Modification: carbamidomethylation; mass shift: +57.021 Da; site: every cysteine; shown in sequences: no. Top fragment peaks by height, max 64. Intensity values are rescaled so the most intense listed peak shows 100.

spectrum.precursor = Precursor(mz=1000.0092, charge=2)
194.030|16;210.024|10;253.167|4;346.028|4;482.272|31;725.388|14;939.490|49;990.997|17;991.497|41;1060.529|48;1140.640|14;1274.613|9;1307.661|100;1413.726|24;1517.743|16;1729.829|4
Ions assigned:
b2-17: 253.167
b4: 482.272
b6: 725.388
b8: 939.490
precursor-18^2: 990.997
precursor-17^2: 991.497
y9: 1060.529
y11: 1274.613
y13: 1517.743
y15: 1729.829
Top hit: IRPDKDVDGFHPYNIGR, fairly confident
Modified residues: none | Elemental formula: C89H135N27O26 | Calculated mass: 1998.0072 Da | Precursor error: -1.7 ppm | Share of listed intensity explained: 58% | Bond coverage: 4 of 16 | Organism: Pseudomonas putida

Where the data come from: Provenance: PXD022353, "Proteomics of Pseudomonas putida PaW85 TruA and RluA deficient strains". The sample was obtained from Pseudomonas putida KT2440. Experimental condition: strain: PaW85 (KT2440 isogenic); material: whole cells; genotype: rluA deletion; medium: M9 glucose + casamino acids; time: mid-log phase. Peptides were generated by digestion with trypsin. Data were collected on LTQ Orbitrap XL.